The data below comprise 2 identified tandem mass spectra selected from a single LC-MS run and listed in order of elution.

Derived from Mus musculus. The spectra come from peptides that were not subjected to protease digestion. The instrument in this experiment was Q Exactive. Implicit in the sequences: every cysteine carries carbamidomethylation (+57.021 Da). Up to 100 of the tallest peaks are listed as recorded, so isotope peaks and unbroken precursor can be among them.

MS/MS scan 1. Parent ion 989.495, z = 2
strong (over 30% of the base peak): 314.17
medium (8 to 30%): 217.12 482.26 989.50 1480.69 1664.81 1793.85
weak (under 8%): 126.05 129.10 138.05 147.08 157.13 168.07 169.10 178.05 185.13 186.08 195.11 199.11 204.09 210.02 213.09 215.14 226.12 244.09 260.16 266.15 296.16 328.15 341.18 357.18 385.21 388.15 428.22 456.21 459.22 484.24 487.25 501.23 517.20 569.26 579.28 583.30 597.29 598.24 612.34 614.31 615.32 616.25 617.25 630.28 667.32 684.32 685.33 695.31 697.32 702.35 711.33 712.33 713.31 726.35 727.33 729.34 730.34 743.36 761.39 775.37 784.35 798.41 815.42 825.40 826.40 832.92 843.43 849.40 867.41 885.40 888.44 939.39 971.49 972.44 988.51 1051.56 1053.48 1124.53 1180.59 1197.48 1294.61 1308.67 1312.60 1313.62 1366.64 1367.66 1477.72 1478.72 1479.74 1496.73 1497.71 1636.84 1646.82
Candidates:
  ALPDKSPPSSAEQSTPAPPT | 90%
Ions assigned: {"217.12": "y2", "314.17": "y3", "385.21": "y4", "482.26": "y5", "583.30": "y6", "1366.64": "y14", "1793.85": "y18", "185.13": "b2", "612.34": "b6", "1051.56": "b11", "1180.59": "b12", "1496.73": "b15", "1664.81": "b17", "832.92": "b17^2", "199.11": "y2-H2O", "296.16": "y3-H2O", "888.44": "y18-H2O^2", "1478.72": "b15-H2O", "1646.82": "b17-H2O", "157.13": "a2", "169.10": "int. PA", "195.11": "int. PP", "213.09": "int. PD", "266.15": "int. PAP", "341.18": "int. PDK", "357.18": "int. STPA", "428.22": "int. PDKS", "569.26": "int. PPSSAE", "1479.74": "b15-H2O M+1"}

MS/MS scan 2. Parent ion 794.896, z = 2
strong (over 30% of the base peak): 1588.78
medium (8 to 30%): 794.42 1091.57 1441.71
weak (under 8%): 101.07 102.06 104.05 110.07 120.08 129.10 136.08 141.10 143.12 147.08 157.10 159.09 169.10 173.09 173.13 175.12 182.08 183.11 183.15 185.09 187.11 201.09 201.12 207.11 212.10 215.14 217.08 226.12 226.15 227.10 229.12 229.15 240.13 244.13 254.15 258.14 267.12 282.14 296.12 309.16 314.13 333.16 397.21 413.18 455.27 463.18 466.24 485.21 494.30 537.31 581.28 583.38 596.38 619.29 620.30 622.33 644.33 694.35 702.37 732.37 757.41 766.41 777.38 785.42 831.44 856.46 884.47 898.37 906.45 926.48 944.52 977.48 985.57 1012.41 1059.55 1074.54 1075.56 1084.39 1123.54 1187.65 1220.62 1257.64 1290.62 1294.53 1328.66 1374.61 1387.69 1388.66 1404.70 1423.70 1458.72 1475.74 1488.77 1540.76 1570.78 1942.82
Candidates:
  [Acetyl]-AAPSEPAGFPRGSRF | 90%
Ions assigned: {"466.24": "y4", "1091.57": "y10", "1220.62": "y11", "1404.70": "y13", "1475.74": "y14", "185.09": "b2", "282.14": "b3", "1123.54": "b11", "1423.70": "b14", "702.37": "y6-NH3", "906.45": "y8-NH3", "977.48": "y9-NH3", "1074.54": "y10-NH3", "1290.62": "y12-NH3", "1387.69": "y13-NH3", "157.10": "a2", "254.15": "a3", "1588.78": "precursor", "120.08": "imm F"}